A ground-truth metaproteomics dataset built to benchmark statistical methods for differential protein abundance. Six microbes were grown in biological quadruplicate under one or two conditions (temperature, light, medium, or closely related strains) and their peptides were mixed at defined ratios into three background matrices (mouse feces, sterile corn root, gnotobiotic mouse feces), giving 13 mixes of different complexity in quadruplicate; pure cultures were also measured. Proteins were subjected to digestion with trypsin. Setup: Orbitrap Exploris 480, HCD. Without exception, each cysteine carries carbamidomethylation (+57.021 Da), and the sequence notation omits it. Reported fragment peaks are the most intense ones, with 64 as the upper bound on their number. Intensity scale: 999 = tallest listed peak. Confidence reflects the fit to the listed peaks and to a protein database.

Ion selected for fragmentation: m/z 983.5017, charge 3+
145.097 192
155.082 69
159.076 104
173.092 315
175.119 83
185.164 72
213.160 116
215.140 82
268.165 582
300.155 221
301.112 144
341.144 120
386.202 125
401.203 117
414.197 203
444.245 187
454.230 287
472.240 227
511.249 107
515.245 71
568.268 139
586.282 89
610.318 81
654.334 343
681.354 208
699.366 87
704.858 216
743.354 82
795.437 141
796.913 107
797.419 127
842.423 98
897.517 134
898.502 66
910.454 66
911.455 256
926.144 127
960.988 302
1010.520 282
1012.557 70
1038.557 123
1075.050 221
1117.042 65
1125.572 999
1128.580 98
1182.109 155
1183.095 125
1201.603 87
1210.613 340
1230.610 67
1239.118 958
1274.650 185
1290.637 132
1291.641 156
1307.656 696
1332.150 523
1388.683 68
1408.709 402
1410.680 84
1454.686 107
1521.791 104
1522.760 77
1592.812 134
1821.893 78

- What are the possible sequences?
  ATLN(+0.98)AGGITEVVNDAITPGDKDFSALTTR
Match probability: 99%

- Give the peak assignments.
  175.119 [y1]; 795.437 [y7]; 910.454 [y8]; 1038.557 [y9]; 1210.613 [y11]; 1307.656 [y12]; 654.334 [y12²⁺]; 1408.709 [y13]; 704.858 [y13²⁺]; 1521.791 [y14]; 1592.812 [y15]; 796.913 [y15²⁺]; 1821.893 [y17]; 911.455 [y17²⁺]; 960.988 [y18²⁺]; 1010.520 [y19²⁺]; 1075.050 [y20²⁺]; 1125.572 [y21²⁺]; 1182.109 [y22²⁺]; 1239.118 [y24²⁺]; 1274.650 [y25²⁺]; 1332.150 [y26²⁺]; 926.144 [y27³⁺]; 173.092 [b2]; 401.203 [b4]; 472.240 [b5]; 586.282 [b7]; 699.366 [b8]; 1290.637 [y12-NH3]; 1117.042 [y21-NH3²⁺]; 1201.603 [y23-H2O²⁺]; 1230.610 [y24-NH3²⁺]; 155.082 [b2-H2O]; 268.165 [b3-H2O]; 454.230 [b5-H2O]; 511.249 [b6-H2O]; 568.268 [b7-H2O]; 681.354 [b8-H2O]; 1410.680 [b15-NH3]; 1522.760 [b16-H2O]; 145.097 [a2]; 444.245 [a5]; 159.076 [internal SA]; 215.140 [internal TL]; 300.155 [internal LN(+0.98)A]; 301.112 [internal NDA]; 414.197 [internal NDAI]; 797.419 [y15²⁺ 13C]; 1291.641 [y12-NH3 13C]